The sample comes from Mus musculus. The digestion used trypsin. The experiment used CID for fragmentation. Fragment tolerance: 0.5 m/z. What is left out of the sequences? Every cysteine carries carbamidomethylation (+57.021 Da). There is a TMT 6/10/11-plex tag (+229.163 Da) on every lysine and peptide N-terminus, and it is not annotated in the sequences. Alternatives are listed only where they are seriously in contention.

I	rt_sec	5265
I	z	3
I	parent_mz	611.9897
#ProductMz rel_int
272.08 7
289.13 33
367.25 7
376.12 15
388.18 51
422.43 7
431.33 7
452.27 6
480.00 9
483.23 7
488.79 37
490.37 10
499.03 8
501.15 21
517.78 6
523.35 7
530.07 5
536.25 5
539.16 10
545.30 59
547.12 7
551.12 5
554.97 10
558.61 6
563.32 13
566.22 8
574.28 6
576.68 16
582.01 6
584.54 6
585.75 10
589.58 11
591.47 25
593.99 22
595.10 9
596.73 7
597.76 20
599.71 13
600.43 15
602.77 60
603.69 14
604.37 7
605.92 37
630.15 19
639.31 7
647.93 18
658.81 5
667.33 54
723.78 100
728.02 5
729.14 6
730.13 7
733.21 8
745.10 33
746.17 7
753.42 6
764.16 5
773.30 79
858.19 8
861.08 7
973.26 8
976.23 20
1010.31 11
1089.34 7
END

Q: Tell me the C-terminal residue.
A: Arginine, i.e. R.

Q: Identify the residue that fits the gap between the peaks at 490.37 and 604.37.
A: It works out to 114.00, which fits asparagine (N) (residue mass 114.04).

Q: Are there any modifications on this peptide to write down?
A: No, none.

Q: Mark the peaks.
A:
289.13	y2 +NR
388.18	y3 +V
501.15	y4 +L
630.15	y5 +E
745.10	y6 +D
858.19	y7 +L
973.26	y8 +D
551.12	y9(2+) +Q
729.14	y12(2+) +LNE
490.37	b2 +FL
604.37	b3 +N
733.21	b4 +E
976.23	b6 +QD
488.79	b6(2+)
1089.34	b7 +L
545.30	b7(2+)
602.77	b8(2+) +D
667.33	b9(2+) +E
723.78	b10(2+) +L
773.30	b11(2+) +V
483.23	y4-18
536.25	b7-18(2+)
605.92	prec-18(3+)
746.17	y6+i

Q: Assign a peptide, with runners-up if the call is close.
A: FLNEQDLDELVNR
Certainty: high, 99%
Runners-up: none in contention

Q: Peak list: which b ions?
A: b2, b3, b4, b6, b7, b8, b9, b10 and b11.

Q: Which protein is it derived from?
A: Zinc fingers and homeoboxes protein 1 (Zhx1, P70121), residues 794 to 806.